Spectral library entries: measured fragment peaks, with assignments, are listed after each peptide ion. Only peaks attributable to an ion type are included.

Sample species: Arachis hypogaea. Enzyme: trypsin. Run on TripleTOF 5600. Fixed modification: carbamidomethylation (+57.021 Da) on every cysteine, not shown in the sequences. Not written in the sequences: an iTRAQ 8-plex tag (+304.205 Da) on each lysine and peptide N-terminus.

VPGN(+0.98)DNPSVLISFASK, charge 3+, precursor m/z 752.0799
1185.6156/5 [b9]
1068.5349/6 [b8-H2O]
902.4399/24 [b6]
843.4982/13 [y5]
788.4049/8 [b5]
756.4540/9 [y4]
609.3832/19 [y3]
538.3530/24 [y2]
499.1786/13 [internal PGN(+0.98)DN]
451.3225/13 [y1]
404.2747/100 [b1]
385.1359/8 [internal PGN(+0.98)D]
376.2812/5 [a1]
305.2094/22 [cleaved tag]
284.1588/6 [internal PSV]
266.1488/7 [internal PSV-H2O]
How sure: good, 85%
Next best: VPGNDN(+0.98)PSVLISFASK [speculative, 5%]

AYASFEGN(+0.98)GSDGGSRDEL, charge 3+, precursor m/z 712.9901
1293.4949/7 [y13]
1164.4675/16 [y12]
1146.4525/10 [y12-H2O]
1107.4479/12 [y11]
992.4305/22 [y10]
973.5039/9 [b6]
848.3781/22 [y8]
844.4415/14 [b5]
826.4243/8 [b5-H2O]
816.4506/10 [a5]
733.3436/56 [y7]
697.3747/63 [b4]
679.3676/43 [b4-H2O]
619.2955/11 [y5]
610.3524/33 [b3]
539.3065/51 [b2]
511.3141/16 [a2]
376.2479/100 [b1]
305.2079/22 [cleaved tag]
260.0886/8 [internal N(+0.98)GS]
173.0531/9 [internal GN(+0.98)]
145.0588/12 [internal GS]
136.0755/21 [Imm-Y]
127.0497/9 [internal GS-H2O]
How sure: firm, 99%

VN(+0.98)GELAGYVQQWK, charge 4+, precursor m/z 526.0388
1109.5668/11 [b8]
893.5024/10 [y4]
818.4375/16 [b5]
765.4506/19 [y3]
705.3693/89 [b4]
637.3881/20 [y2]
576.3199/29 [b3]
519.2987/24 [b2]
451.3108/71 [y1]
404.2747/41 [b1]
376.2818/12 [a1]
320.1578/15 [internal GYV]
305.2076/25 [cleaved tag]
292.1270/14 [internal AGY]
159.0928/58 [Imm-W]
136.0757/100 [Imm-Y]
101.0704/10 [Imm-Q]
How sure: firm, 99%